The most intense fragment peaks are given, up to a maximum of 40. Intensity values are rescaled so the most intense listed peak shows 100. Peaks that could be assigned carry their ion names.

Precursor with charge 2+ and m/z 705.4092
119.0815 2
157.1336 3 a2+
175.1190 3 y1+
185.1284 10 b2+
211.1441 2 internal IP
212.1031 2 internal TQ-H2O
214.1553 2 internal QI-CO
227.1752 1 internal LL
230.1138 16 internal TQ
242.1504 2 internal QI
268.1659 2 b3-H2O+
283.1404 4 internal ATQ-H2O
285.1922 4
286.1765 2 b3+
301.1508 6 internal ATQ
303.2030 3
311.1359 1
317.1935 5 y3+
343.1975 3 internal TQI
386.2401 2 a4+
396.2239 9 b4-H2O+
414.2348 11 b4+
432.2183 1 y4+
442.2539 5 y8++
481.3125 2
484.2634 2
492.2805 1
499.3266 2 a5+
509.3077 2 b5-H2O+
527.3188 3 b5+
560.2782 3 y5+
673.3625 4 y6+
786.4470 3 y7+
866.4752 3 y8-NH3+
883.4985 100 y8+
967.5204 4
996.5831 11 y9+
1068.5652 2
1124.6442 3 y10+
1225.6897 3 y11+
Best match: IATQIPLLQDAAR [0.99]
Mods: none; Matched intensity: 92%; Bond coverage: 10 of 12; Measured neutral mass: 1408.804 Da; Residues whose order the peaks leave open: I1-A2

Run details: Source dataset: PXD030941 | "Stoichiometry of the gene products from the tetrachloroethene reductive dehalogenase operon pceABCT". The sample material stems from Dehalobacter restrictus. Sonication lysis, ultracentrifugation into soluble and membrane fractions, RapiGest, reduction/alkylation, Trypsin/LysC digestion, C18 stage tip; nanoLC C18 150 min gradient on Orbitrap Exploris 480, DDA top10 HCD. Enzyme used for proteolysis: trypsin. Spectra were recorded on Orbitrap Exploris 480 using HCD fragmentation.